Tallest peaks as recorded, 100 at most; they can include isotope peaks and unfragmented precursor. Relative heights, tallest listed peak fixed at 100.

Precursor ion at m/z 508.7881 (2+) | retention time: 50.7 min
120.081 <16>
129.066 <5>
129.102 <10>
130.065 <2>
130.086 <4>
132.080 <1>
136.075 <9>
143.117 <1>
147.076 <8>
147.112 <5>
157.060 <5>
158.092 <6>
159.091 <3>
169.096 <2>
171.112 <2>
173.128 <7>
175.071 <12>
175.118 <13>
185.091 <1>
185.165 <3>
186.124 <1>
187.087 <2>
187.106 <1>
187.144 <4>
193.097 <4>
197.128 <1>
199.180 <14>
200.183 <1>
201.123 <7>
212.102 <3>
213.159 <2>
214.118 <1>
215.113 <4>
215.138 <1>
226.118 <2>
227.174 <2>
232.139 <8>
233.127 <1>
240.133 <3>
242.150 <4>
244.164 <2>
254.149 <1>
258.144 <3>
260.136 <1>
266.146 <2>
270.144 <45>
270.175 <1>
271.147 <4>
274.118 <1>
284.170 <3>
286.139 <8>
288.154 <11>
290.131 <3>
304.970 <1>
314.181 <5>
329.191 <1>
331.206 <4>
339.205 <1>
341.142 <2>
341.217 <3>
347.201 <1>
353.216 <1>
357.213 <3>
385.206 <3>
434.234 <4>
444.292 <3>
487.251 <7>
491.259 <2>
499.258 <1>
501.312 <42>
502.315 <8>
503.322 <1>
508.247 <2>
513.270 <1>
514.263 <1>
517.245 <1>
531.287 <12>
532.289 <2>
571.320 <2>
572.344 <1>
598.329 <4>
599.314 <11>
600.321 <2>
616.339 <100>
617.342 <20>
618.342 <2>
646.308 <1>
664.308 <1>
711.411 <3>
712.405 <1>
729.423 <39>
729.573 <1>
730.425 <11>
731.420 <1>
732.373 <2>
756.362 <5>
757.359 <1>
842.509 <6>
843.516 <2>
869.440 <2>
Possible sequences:
- SSLIN[Deamidated]GLVGR (99%)
Mods: deamidation on N5 | Monoisotopic mass: 1015.5662 Da | Precursor error: -4.5 ppm | Bond coverage: 8 of 9 | Order not fixed by the main ion series: none
Ions assigned: [(175.118, "y1"), (232.139, "y2"), (331.206, "y3"), (444.292, "y4"), (501.312, "y5"), (616.339, "y6"), (729.423, "y7"), (842.509, "y8"), (175.071, "b2"), (288.154, "b3"), (158.092, "y1-NH3"), (215.113, "y2-NH3"), (314.181, "y3-NH3"), (599.314, "y6-NH3"), (157.060, "b2-H2O"), (270.144, "b3-H2O"), (147.076, "a2"), (143.117, "internal GL-CO"), (171.112, "internal GL"), (173.128, "internal SL-CO"), (185.165, "internal LV-CO"), (199.180, "internal LI-CO"), (201.123, "internal SL"), (213.159, "internal LV"), (227.174, "internal LI"), (286.139, "internal IN[Deamidated]G"), (385.206, "internal N[Deamidated]GLV"), (200.183, "internal LI-CO isotope"), (271.147, "b3-H2O isotope"), (502.315, "y5 isotope"), (503.322, "y5 2nd isotope"), (600.321, "y6-NH3 isotope"), (617.342, "y6 isotope"), (618.342, "y6 2nd isotope"), (730.425, "y7 isotope"), (843.516, "y8 isotope")]

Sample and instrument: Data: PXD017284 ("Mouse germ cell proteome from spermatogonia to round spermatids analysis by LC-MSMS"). The origin of the sample is Mus musculus. Sample details: material: male germ cells; fraction: fraction 3. The digest was prepared with trypsin. For these measurements the instrument was Q Exactive HF and fragmentation was done by HCD.